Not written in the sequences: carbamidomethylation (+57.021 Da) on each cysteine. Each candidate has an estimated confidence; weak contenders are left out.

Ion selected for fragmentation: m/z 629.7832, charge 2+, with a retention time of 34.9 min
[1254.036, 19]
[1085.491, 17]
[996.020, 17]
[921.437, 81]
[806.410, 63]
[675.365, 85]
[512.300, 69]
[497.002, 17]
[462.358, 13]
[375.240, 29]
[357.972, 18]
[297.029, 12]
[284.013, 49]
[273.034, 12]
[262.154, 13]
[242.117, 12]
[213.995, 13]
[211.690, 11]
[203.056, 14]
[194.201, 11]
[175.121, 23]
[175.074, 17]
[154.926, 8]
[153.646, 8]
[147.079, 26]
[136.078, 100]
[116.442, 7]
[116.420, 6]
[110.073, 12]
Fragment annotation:
m/z 175.121: y1
m/z 262.154: y2
m/z 375.240: y3
m/z 512.300: y4
m/z 675.365: y5
m/z 806.410: y6
m/z 921.437: y7
m/z 175.074: b2
m/z 147.079: a2
m/z 110.073: imm H
m/z 136.078: imm Y
Assignment: SSYDMYHLSR
How sure: 0.99
Error: +5.6 ppm
Share of listed intensity explained: 66%
Cleavages seen: 8 of 9
Order taken from the database: none

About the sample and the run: The sample comes from Homo sapiens. Digested with trypsin. For these spectra the fragmentation method was HCD.